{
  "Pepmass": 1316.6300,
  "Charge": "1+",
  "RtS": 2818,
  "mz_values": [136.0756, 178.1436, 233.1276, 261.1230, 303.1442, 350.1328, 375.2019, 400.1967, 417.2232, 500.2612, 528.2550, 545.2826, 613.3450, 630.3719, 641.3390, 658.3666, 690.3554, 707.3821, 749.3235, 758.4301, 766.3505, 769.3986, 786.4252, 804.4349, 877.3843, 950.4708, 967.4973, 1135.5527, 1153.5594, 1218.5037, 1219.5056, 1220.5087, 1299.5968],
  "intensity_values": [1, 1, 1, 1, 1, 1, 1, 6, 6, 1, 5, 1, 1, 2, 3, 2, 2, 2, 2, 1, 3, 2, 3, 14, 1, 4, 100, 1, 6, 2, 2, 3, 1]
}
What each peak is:
| m/z | ion |
|---|---|
| 967.50 | y7+ |
| 1153.56 | y9+ |
| 417.22 | int. PYR |
| 950.47 | y7-NH3+ |
| 766.35 | b6+ |
| 786.43 | int. PYRQLQ |
| 690.36 | y5-NH3+ |
| 658.37 | int. PYRQL |
| 749.32 | b6-NH3+ |
| 707.38 | y5+ |
| 350.13 | b3+ |
| 261.12 | int. PY |
| 1299.60 | p-NH3+ |
| 877.38 | b7-NH3+ |
| 1135.55 | b9+ |
| 136.08 | imm. Y |
| 545.28 | int. PYRQ |
| 233.13 | int. PY-CO |
Proposed sequence: YADPYRQLQY
Posterior probability: 99%
Lower-ranked matches: none found
PTMs: none | Theoretical neutral mass: 1315.6197 Da | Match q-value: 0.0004 | Protein: Catenin delta-2 (CTNND2, Q9UQB3) | Protein positions: 499-508 | Measured neutral mass: 1315.623 Da | Order not shown by the fragments: A2-D3, P4-Y5, Q7-Q9

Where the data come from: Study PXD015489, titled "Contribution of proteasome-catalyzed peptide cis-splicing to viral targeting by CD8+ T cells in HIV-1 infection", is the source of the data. Sample organism: Homo sapiens. The study asks whether proteasome-catalyzed peptide cis-splicing generates HLA class I-bound HIV-1 epitopes on infected cells. HLA-I peptides were immunoprecipitated from HIV-1-infected and uninfected human cell lines (C8166 T cells and CD4.221 single HLA allele transfectants) and sequenced de novo by LC-MS/MS to find spliced viral peptides. Conditions of this sample: strain: C8166; material: T cell line cells; treatment: uninfected; extract: HLA class I-bound peptides (W6/32 immunoprecipitation). Enzyme: none (no digestion step). Instrument: Orbitrap Fusion Lumos.